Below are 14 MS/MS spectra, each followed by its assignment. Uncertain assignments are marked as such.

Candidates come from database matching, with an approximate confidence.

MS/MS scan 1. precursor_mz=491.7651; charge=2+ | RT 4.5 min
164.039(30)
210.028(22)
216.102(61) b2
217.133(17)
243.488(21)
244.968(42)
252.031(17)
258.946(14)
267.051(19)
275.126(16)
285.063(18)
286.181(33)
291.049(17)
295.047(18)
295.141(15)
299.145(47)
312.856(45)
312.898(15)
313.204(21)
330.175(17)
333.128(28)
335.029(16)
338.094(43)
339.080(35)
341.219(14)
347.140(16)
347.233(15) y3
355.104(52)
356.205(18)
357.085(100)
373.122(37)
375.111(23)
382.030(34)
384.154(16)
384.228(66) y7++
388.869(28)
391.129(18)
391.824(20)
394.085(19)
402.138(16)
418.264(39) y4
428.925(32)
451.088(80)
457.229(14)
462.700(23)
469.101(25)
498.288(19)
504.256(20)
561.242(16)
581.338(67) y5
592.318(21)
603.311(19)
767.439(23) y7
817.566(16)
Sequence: NTSVYASIK
Estimated confidence: 90%
Also possible: n/a
Modifications: none | Molecular formula: C43H71N11O15 | Monoisotopic mass: 981.5131 Da | Explained intensity: 18% | Protein: Polyadenylate-binding protein-interacting protein 1, putative (PF3D7_1107300, Q8IIS9) | Observed mass: 981.516 Da

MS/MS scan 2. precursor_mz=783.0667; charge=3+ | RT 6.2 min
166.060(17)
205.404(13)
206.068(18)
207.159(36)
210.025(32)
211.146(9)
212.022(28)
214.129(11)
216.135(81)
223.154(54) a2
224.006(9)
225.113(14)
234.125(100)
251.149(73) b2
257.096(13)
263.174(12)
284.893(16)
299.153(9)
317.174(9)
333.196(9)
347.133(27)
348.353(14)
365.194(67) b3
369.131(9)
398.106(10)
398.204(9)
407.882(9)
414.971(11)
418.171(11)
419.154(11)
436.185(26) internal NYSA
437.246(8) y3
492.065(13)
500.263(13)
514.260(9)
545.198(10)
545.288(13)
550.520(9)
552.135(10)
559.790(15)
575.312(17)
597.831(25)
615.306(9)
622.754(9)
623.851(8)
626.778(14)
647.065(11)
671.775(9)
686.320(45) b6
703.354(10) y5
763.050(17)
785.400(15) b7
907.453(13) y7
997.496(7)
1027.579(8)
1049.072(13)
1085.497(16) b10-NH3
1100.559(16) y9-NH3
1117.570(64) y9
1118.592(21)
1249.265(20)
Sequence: IHNYSAVETSKPLFGEHYVR
Estimated confidence: 90%
Also possible: n/a
Modifications: none | Molecular formula: C107H159N29O31 | Monoisotopic mass: 2346.1757 Da | Explained intensity: 33% | Protein: Hypoxanthine phosphoribosyltransferase (PF3D7_1012400, Q8IJS1) | Observed mass: 2346.178 Da

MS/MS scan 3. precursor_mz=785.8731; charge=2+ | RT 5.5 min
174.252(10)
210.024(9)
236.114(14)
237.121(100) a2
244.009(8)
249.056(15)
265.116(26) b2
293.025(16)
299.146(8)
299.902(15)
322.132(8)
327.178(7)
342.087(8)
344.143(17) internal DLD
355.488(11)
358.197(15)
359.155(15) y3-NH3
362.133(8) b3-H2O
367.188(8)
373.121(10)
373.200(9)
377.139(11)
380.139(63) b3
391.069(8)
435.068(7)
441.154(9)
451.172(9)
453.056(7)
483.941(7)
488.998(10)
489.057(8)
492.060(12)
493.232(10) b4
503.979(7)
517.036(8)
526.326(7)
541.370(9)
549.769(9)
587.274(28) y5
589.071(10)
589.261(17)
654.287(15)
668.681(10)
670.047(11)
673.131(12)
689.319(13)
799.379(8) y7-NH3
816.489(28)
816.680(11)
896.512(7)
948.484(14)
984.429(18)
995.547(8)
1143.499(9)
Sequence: TYDLDFKTPNNDK
Estimated confidence: 90%
Also possible: n/a
Modifications: none | Molecular formula: C69H103N17O25 | Monoisotopic mass: 1569.7311 Da | Explained intensity: 36% | Protein: Enolase (ENO, Q8IJN7) | Observed mass: 1569.732 Da

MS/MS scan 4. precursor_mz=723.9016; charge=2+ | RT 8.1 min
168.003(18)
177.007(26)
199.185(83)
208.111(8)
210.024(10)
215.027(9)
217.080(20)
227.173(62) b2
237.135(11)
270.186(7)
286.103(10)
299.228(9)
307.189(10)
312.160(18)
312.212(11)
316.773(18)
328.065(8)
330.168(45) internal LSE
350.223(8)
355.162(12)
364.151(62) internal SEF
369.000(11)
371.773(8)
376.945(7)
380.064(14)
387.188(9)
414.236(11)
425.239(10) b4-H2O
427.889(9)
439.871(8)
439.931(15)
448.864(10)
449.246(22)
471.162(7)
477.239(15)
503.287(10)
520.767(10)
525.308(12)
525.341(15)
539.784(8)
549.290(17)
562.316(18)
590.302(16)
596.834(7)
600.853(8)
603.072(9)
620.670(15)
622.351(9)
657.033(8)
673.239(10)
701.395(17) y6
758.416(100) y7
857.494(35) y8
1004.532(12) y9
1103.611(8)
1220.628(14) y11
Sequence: ILSEFVGVQDALR
Estimated confidence: 90%
Also possible: n/a
Modifications: none | Molecular formula: C65H107N17O20 | Monoisotopic mass: 1445.7878 Da | Explained intensity: 37% | Protein: Lysine decarboxylase-like protein, putative (PF3D7_0413700, Q8I1V0) | Observed mass: 1445.789 Da

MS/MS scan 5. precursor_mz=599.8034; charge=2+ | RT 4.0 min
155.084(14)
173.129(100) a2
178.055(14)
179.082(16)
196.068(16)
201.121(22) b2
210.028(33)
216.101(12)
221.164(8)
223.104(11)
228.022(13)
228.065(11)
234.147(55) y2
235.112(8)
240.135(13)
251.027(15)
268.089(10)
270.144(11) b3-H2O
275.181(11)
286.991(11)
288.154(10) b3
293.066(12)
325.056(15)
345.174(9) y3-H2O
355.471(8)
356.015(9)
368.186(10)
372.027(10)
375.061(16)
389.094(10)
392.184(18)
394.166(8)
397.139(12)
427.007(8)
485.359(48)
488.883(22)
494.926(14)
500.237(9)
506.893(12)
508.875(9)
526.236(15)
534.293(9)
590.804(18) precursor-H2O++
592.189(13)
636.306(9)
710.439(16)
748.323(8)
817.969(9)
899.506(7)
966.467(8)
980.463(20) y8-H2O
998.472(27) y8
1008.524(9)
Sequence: SLSQEKYESK
Estimated confidence: 85%
Also possible: n/a
Modifications: none | Molecular formula: C51H83N13O20 | Monoisotopic mass: 1197.5877 Da | Explained intensity: 32% | Protein: Lysine decarboxylase-like protein, putative (PF3D7_0413700, Q8I1V0) | Observed mass: 1197.592 Da

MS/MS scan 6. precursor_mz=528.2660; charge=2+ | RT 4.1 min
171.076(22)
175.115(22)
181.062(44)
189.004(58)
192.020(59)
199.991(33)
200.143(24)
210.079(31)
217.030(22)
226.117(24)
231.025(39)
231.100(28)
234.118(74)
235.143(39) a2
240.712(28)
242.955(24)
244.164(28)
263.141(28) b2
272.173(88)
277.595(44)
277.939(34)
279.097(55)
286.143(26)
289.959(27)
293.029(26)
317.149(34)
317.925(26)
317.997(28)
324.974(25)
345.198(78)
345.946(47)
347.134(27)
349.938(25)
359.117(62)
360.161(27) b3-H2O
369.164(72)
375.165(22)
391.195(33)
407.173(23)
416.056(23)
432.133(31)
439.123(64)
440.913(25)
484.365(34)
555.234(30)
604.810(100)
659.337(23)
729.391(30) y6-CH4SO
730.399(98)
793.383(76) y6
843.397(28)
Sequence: VYDM(+15.99)IDKR
Estimated confidence: 60%
Also possible: n/a
Observed mass: 1054.517 Da

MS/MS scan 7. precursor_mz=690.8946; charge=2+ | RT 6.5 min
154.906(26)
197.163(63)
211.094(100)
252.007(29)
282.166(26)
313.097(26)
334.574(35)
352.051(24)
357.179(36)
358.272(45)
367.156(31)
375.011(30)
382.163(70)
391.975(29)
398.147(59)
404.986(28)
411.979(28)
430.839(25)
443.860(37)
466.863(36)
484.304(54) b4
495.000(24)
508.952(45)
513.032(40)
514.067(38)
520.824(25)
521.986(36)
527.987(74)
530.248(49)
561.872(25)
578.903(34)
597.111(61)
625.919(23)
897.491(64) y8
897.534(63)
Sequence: KIEIPLPNETAR
Estimated confidence: 60%
Also possible: n/a
Observed mass: 1379.775 Da

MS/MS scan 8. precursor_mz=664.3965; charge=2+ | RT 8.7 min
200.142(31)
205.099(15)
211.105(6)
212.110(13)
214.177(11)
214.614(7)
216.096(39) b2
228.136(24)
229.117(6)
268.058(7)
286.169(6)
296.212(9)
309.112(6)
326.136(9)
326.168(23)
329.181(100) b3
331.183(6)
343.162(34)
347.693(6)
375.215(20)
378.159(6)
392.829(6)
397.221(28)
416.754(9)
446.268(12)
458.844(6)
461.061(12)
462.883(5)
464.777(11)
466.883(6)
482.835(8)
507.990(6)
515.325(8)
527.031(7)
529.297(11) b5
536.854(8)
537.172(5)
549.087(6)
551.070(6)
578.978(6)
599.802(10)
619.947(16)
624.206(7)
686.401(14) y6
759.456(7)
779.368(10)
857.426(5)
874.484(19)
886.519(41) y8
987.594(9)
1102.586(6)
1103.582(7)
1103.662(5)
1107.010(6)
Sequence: TNLISLPSIIEK
Estimated confidence: 90%
Also possible: n/a
Modifications: none | Molecular formula: C60H106N14O19 | Monoisotopic mass: 1326.7759 Da | Explained intensity: 29% | Protein: Uncharacterized protein (PF3D7_1369500, A0A5K1K8X7) | Observed mass: 1326.778 Da

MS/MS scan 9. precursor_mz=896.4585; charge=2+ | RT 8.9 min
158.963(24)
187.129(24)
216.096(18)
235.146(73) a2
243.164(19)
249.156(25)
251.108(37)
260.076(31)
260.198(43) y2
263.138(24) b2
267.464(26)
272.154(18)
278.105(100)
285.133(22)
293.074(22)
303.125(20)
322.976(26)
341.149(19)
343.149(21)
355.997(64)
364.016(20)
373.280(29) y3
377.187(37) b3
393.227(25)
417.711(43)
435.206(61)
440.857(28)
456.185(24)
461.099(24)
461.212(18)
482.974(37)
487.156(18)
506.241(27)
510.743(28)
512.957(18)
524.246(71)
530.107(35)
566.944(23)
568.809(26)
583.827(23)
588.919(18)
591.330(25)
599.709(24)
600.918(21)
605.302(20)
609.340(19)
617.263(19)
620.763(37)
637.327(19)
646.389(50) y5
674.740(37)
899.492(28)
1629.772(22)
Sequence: VYNNEEFHILC(+57.02)LLK
Estimated confidence: 90%
Also possible: n/a
Modifications: carbamidomethylation on C11 | Molecular formula: C82H126N20O23S | Monoisotopic mass: 1790.9025 Da | Explained intensity: 16% | Protein: Hypoxanthine phosphoribosyltransferase (PF3D7_1012400, Q8IJS1) | Observed mass: 1790.902 Da

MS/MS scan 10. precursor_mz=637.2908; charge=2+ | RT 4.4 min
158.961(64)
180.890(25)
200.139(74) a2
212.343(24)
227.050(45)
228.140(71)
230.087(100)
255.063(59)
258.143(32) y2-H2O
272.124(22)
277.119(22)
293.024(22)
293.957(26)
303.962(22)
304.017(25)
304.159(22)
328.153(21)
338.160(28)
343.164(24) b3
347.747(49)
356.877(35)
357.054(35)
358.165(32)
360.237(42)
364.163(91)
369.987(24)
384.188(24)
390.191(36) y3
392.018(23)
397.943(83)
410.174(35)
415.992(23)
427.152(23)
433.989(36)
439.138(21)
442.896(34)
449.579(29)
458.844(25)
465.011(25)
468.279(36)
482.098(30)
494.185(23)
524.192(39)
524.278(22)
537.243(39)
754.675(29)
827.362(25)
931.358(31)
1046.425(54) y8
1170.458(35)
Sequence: NLDNYTYNEK
Estimated confidence: 90%
Also possible: n/a
Modifications: none | Molecular formula: C55H80N14O21 | Monoisotopic mass: 1272.5622 Da | Explained intensity: 12% | Protein: Polyadenylate-binding protein-interacting protein 1, putative (PF3D7_1107300, Q8IIS9) | Observed mass: 1272.567 Da

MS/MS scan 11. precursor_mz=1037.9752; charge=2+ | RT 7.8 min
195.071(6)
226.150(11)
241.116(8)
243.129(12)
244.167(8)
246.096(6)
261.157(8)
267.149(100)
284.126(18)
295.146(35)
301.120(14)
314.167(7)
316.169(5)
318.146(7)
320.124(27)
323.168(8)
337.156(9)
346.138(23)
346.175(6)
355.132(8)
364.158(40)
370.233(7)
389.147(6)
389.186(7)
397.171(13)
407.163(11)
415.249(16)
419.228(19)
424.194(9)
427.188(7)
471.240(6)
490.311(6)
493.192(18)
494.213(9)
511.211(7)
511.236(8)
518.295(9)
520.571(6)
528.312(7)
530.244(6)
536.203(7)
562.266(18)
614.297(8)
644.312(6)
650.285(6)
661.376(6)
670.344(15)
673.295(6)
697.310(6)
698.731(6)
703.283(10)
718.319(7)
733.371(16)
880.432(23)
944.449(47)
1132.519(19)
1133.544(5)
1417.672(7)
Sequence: none found
Observed mass: 2073.936 Da

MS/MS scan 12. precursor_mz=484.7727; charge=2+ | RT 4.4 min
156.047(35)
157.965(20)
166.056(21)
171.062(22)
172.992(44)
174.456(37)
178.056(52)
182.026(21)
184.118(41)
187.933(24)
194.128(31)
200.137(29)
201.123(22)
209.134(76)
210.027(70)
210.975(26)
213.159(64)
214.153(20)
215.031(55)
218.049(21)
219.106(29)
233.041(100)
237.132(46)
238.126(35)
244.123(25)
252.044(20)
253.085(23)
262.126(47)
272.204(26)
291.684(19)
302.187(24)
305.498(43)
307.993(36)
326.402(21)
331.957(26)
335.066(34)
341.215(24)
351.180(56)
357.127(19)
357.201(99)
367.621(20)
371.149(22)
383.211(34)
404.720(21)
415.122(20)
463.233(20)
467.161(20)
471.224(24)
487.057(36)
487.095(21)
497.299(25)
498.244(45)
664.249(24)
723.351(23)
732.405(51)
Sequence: unassigned
Observed mass: 967.531 Da

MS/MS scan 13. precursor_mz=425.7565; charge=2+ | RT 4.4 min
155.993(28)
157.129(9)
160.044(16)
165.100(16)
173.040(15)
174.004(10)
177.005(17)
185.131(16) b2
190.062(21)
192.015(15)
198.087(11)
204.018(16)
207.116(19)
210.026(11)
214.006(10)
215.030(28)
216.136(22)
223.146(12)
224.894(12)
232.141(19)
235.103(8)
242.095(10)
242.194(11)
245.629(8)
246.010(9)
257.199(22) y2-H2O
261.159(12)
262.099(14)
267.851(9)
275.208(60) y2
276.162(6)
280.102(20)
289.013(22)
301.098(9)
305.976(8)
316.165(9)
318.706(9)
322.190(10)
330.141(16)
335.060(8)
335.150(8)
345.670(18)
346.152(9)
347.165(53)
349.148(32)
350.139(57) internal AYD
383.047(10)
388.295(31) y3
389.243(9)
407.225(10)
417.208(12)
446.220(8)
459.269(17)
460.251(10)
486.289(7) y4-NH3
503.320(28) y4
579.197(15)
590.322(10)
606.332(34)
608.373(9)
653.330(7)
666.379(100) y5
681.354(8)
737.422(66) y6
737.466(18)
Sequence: LAYDIKK
Estimated confidence: 85%
Also possible: n/a
Modifications: none | Molecular formula: C40H67N9O11 | Monoisotopic mass: 849.4960 Da | Explained intensity: 33% | Protein: Hypoxanthine phosphoribosyltransferase (PF3D7_1012400, Q8IJS1) | Observed mass: 849.498 Da

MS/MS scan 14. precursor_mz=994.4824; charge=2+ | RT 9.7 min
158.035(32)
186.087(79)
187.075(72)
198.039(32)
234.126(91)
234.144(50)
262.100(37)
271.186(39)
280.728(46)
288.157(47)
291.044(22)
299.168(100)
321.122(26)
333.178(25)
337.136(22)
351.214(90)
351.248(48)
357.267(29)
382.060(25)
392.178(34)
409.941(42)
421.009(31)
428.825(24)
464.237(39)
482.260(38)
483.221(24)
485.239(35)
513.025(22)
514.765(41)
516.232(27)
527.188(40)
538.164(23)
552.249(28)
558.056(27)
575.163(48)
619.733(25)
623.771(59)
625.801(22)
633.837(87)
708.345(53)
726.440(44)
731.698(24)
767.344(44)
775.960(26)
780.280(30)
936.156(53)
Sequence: unknown
Observed mass: 1986.950 Da

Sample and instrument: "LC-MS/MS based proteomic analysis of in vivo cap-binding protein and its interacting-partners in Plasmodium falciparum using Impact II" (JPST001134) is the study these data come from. Biological source: Plasmodium falciparum 3D7. Digest: trypsin. The instrument used was impact II.